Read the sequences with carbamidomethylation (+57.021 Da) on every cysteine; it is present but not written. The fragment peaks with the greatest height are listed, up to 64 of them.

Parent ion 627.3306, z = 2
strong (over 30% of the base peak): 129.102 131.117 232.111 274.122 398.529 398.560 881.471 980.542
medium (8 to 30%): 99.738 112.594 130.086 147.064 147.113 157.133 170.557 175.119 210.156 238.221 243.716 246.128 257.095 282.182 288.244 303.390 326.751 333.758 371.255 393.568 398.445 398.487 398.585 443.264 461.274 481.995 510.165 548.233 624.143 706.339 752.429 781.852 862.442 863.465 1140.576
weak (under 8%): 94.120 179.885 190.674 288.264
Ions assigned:
mz,ion
147.11,y1+ +K
461.27,y4+ +GEK
752.43,y6+ +YK
881.47,y7+ +E
980.54,y8+ +V
1140.58,y9+ +C
274.12,b2+ +IC
129.10,y1-H2O+
130.09,y1-NH3+
443.26,y4-H2O+
863.47,y7-H2O+
246.13,a2+
Call: ICVEYKGEKK (firm, 99%)
Formula: C55H92N14O17S | Error: -1.5 ppm | Matched intensity: 45% | Observed mass: 1252.647 Da | Order taken from the database: Y5-K6, G7-K9

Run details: Species sampled: Schistosoma mansoni. Proteolysis: trypsin. Instrument | Q Exactive HF.